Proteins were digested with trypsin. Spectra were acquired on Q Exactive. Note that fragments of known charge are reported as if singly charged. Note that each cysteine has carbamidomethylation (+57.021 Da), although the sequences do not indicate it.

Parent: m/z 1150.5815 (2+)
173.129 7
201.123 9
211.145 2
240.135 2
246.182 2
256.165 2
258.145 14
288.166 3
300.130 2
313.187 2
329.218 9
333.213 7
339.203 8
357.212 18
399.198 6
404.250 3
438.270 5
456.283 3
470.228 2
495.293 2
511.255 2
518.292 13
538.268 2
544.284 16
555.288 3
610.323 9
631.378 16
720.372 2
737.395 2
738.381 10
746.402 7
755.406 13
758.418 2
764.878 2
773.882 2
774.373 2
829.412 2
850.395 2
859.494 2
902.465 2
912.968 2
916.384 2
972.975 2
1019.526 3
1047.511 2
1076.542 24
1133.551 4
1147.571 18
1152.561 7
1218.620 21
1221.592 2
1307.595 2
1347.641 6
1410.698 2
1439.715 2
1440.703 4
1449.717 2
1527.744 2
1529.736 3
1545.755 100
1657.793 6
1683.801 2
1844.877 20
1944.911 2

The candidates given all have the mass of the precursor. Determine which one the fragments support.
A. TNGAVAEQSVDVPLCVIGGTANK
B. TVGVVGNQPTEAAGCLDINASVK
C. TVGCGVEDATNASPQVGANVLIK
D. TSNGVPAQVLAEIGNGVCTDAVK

Result: B, TVGVVGNQPTEAAGCLDINASVK.

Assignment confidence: secure, 99%
Explained peaks: y15 1545.76 | y10 1076.54 | y12 1218.62 | y18 1844.88 | b4 357.21 | y11 1147.57 | y6 631.38 | b3 258.15 | y5 518.29 | b8 755.41 | b8-17 738.38 | b7-17 610.32 | a4 329.22 | b2 201.12 | b4-18 339.20 | a2 173.13 | y3 333.21 | y7 746.40 | y13 1347.64 | internal VGNQ 399.20 | b5-18 438.27 | y9 1019.53 | b5 456.28 | y4 404.25 | y15-18 1527.74 | b8-18 737.40 | y8 859.49 | internal VGV 256.17 | b6-18 495.29 | internal GVVG 313.19 | internal GNQ 300.13 | internal PTEAA 470.23 | b3-18 240.14 | y15-17(2+) 764.88 | y2 246.18